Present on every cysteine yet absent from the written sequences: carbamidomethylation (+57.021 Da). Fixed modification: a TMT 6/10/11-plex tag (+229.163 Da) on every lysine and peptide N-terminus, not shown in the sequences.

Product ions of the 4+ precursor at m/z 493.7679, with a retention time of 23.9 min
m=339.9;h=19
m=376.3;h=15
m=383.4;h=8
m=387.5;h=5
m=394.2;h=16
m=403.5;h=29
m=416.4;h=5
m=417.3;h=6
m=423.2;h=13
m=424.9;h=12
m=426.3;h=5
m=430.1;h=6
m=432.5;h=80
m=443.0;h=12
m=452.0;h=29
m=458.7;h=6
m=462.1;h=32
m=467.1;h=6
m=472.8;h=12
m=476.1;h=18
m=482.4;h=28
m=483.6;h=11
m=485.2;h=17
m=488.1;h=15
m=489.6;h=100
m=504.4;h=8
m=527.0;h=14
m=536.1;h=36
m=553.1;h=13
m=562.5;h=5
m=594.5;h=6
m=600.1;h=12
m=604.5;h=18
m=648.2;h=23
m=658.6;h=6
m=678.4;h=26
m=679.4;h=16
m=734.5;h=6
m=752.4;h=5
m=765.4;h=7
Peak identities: y3 +FCR at 482.4 | y5 +PV at 678.4 | y5(2+) at 339.9 | y6 +S at 765.4 | y6(2+) at 383.4 | b3(2+) +KGE at 387.5 | b7(2+) at 604.5 | b7(3+) at 403.5 | b8(2+) +S at 648.2 | b8(3+) at 432.5 | y7(2+) or b4(2+) at 452.0 | b6(2+) or y9(2+) at 536.1 | p-H2O(4+) at 489.6 | y3 M+1 at 483.6
Suggested sequence: KGEEPAHSPVFCR
Estimated confidence: strong
Mods: only the fixed ones | Share of listed intensity explained: 59% | Bond coverage: 4 of 12 | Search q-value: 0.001 | Protein match: Probable JmjC domain-containing histone demethylation protein 2C (JMJD1C, Q15652) | Residues: 1741-1753 | Taxon: Homo sapiens

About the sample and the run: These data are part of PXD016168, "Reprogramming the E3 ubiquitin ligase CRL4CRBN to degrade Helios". Taxon: Homo sapiens. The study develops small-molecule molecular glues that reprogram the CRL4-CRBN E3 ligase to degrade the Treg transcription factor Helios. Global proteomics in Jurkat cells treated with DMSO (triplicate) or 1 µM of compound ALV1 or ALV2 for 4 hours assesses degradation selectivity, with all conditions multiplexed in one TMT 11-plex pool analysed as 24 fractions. Sample conditions: run type: fraction series; strain: Jurkat; material: cells; health: T-cell acute lymphoblastic leukemia cell line; time: 4 hours; tmt channels: vehicle (DMSO) x3, ALV1 1 µM, ALV2 1 µM; fraction: 10. Proteins were proteolysed with trypsin. The spectra come from Orbitrap Fusion Lumos, and fragmentation was by CID. MS2 resolution: low (0.5 m/z tolerance).